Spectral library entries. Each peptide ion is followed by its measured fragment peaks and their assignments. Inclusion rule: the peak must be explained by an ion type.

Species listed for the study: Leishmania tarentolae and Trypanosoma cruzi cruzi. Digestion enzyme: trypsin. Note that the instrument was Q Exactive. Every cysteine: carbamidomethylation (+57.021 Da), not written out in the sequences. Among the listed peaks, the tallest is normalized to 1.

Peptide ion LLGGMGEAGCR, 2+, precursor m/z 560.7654
86.097,1.00 <imm(L/I)>
104.053,0.06 <imm(M)>
171.113,0.03 <int LG>
175.119,0.06 <y1>
199.180,0.58 <a2>
227.174,0.11 <b2>
228.134,0.06 <int LGG>
392.172,0.06 <y3>
463.205,0.15 <y4>
649.268,0.27 <y6>
780.309,0.10 <y7>
837.329,0.14 <y8>
894.355,0.95 <y9>
1007.429,0.12 <y10>
Chance of being right: 99%

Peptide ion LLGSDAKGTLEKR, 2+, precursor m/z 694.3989
175.118,0.68 <y1>
199.180,0.94 <a2>
227.174,0.23 <b2>
303.212,0.84 <y2>
500.283,0.24 <y9-H2O++>
581.311,0.64 <y11++>
637.851,0.48 <y12++>
685.398,0.24 <prec-H2O++>
703.409,1.00 <y6>
831.498,0.24 <y7>
902.533,0.43 <y8>
1161.611,0.68 <y11>
Chance of being right: 99%